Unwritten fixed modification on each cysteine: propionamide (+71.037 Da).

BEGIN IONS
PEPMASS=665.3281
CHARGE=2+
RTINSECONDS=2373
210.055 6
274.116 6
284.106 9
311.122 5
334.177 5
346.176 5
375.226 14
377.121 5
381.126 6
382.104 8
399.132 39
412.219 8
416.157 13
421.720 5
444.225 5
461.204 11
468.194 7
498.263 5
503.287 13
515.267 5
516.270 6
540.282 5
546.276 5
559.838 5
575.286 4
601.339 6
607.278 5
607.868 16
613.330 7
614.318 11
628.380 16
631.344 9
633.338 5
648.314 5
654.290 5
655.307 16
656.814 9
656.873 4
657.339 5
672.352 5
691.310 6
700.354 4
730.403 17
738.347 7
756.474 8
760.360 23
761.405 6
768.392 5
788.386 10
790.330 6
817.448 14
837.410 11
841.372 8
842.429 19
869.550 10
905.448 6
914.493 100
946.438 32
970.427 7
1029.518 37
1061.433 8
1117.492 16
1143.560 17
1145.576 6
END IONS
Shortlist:
- WNDPSVQQDIK - 99%
Mods: none
Chemical formula: C58H88N16O20
Mass error: +4.2 ppm
Explained intensity: 48%
Protein: Endoplasmic reticulum chaperone BiP (HSPA5, P11021)
Measured neutral mass: 1328.642 Da
Cleavage: one end was not made by the enzyme
Identified fragments: b2-NH3 at 284.106, y3 at 375.226, b3-NH3 at 399.132, int. PSVQ at 412.219, b3 at 416.157, y4 at 503.287, y9^2+ at 515.267, int. PSVQQ at 540.282, y5-H2O at 613.330, y5-NH3 at 614.318, y5 at 631.344, int. PSVQQD at 655.307, p-NH3^2+ at 656.814, y6 at 730.403, y7 at 817.448, y8 at 914.493, y9 at 1029.518, y10 at 1143.560

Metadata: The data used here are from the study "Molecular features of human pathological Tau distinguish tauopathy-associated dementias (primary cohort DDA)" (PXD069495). Sampled organism(s): Homo sapiens. Recorded for this sample: material: cerebral cortex; clinical group: Alzheimer disease; extract: sarkosyl-insoluble fraction. Proteins were digested with trypsin. Which instrument? timsTOF Pro.